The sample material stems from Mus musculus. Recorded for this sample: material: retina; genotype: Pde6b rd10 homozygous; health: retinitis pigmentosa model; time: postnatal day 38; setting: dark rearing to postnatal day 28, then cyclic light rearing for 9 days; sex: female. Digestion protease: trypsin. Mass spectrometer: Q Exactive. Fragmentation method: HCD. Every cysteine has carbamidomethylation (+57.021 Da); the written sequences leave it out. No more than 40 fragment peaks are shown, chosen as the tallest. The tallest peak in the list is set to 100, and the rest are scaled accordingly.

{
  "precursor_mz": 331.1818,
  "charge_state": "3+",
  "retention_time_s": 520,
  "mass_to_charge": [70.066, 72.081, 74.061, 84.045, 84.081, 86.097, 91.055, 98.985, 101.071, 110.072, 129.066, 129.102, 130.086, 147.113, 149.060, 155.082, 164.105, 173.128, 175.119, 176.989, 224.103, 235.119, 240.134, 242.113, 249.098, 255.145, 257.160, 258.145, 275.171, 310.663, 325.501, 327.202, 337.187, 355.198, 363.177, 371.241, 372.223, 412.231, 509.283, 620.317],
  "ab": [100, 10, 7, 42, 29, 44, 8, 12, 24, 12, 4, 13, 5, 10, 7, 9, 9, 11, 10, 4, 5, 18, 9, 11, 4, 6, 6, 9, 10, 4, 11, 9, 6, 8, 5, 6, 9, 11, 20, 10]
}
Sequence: PGSIQPHQK
P(correct): 0.99
Competing matches: none
PTMs: none; Formula: C43H70N14O13; Monoisotopic mass: 990.5247 Da; Matched intensity: 79%; Source protein: Elongation factor Tu, mitochondrial (Tufm, Q8BFR5); Protein positions: 343-351; Protein's organism: Mus musculus; Neutral mass: 990.524 Da
Matched peaks:
y_1: 147.11
y_1(2+): 74.06
y_2: 275.17
y_3: 412.23
y_4: 509.28
y_4(2+): 255.15
b_2: 155.08
b_3: 242.11
b_4: 355.20
y_1-H2O: 129.10
y_1-NH3: 130.09
y_2-H2O: 257.16
y_2-NH3: 258.15
y_5-NH3: 620.32
y_5-NH3(2+): 310.66
b_3-H2O: 224.10
b_4-H2O: 337.19
a_4: 327.20
int. PH: 235.12
int. QPH: 363.18
P immonium: 70.07
Q-NH3 immonium: 84.05
K-NH3 immonium: 84.08
L/I immonium: 86.10
Q immonium: 101.07
H immonium: 110.07